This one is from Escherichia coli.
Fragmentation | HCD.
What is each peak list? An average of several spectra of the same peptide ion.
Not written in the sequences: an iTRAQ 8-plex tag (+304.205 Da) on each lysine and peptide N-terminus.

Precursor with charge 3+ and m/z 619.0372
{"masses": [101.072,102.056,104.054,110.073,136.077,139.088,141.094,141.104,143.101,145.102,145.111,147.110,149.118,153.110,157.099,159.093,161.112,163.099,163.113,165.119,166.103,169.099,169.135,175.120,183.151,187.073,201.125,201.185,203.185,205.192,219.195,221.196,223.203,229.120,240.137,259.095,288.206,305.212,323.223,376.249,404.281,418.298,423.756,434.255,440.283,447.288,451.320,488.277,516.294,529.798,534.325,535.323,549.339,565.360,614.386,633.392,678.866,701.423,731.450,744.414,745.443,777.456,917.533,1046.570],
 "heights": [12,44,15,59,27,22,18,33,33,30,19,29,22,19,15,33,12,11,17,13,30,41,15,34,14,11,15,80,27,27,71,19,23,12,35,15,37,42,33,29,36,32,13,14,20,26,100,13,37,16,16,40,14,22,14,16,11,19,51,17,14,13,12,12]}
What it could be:
1. VMPVPAAALSYK (99%)
Mods: only the fixed ones | Chemical formula: C72[13C]14H143N19[15N]2O21S | Matched intensity: 21% | Cleavages seen: 6 of 11 | Source protein: D-alanyl-D-alanine endopeptidase (pbpG, P0AFI5) | Taxon: Escherichia coli | Residues the ladder does not order: P3-V4, P5-L9
Interpreted peaks:
ion	m/z
y1	451.320
b4	731.450
whole tag	305.212
b2	535.323
b1	404.281
immonium Y	136.077
y3	701.423
immonium M	104.054
y2	614.386